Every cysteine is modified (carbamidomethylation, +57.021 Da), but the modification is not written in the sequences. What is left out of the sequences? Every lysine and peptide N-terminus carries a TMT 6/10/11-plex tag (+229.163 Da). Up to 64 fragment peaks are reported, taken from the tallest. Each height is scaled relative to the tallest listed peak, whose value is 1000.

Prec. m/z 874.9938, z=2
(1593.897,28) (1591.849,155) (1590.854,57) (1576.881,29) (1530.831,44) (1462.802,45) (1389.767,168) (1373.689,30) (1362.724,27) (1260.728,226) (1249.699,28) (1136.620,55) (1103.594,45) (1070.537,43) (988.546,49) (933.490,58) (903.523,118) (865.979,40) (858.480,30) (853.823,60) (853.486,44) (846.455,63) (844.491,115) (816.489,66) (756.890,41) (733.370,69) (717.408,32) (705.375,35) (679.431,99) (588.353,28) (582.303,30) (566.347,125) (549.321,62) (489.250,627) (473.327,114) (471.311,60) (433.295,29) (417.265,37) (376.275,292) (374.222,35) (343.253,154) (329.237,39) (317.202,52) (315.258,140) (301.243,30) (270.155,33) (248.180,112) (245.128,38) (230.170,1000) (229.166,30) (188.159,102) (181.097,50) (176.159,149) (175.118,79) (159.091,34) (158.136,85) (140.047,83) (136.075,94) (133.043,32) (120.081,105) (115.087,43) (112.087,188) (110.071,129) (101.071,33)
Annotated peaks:
376.28: y1
566.35: y2
679.43: y3
816.49: y4
903.52: y5
1260.73: y8
317.20: b1
374.22: b2
489.25: b3
733.37: b5
846.46: b6
933.49: b7
1070.54: b8
1373.69: b10
549.32: y2-NH3
705.38: a5
865.98: precursor-H2O++
582.30: int. PFISH
110.07: imm(H)
120.08: imm(F)
159.09: imm(W)
230.17: intact tag
Suggested sequence: SGDPFISHLW[+3.9949]K (90%)
Calculated mass: 1747.9663 Da; Bonds covered: 9 of 10; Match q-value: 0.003; Species: Nematostella vectensis

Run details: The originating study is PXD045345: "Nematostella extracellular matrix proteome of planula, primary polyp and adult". Organism of origin: Nematostella vectensis. Protease used: trypsin. What were the spectra measured on? Q Exactive.